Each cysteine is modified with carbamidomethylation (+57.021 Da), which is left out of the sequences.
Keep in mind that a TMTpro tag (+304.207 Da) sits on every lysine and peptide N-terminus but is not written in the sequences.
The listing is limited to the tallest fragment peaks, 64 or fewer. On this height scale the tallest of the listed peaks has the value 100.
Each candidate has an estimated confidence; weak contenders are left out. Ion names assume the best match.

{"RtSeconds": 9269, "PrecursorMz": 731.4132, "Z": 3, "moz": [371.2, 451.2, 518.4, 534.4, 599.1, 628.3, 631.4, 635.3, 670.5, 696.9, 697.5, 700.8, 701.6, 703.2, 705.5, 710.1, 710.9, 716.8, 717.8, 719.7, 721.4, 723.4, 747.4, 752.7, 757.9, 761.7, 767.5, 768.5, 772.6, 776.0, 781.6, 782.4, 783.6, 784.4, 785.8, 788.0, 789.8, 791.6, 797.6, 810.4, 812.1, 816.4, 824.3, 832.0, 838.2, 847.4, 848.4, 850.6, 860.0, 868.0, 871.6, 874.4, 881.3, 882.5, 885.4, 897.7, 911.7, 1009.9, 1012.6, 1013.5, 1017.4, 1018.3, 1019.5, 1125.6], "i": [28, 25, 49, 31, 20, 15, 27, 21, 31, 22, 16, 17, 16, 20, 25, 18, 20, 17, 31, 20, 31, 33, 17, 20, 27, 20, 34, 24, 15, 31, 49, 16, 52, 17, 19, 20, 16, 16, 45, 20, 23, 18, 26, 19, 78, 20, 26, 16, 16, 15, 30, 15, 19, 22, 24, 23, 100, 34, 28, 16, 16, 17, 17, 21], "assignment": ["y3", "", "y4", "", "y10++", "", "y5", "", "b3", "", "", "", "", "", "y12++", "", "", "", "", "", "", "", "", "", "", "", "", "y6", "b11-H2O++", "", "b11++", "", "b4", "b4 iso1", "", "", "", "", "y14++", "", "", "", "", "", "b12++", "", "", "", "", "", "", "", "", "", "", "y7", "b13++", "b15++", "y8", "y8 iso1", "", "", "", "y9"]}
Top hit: FFALVNALDEHLFPVR (0.99)
Modifications: only the fixed ones
Formula: C99[13C]7H159N23[15N]2O25
Error: +2.9 ppm
Matched intensity: 42%
Backbone bonds with an ion: 12 of 15
Protein's organism: Homo sapiens

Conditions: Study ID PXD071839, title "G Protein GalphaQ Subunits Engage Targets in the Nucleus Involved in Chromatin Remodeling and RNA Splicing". The sample under study is from Homo sapiens. Biotin labeling (500 µM, 1 h), streptavidin pulldown, on-bead trypsin digestion, TMT10plex labeling, high-pH reversed-phase fractionation into 8 fractions; nano-LC C18 on Orbitrap Fusion with multinotch SPS-MS3; Proteome Discoverer 2.4. The proteins were cleaved with trypsin. Instrument: Orbitrap Fusion (fragmentation by CID). Fragment tolerance: 0.5 m/z.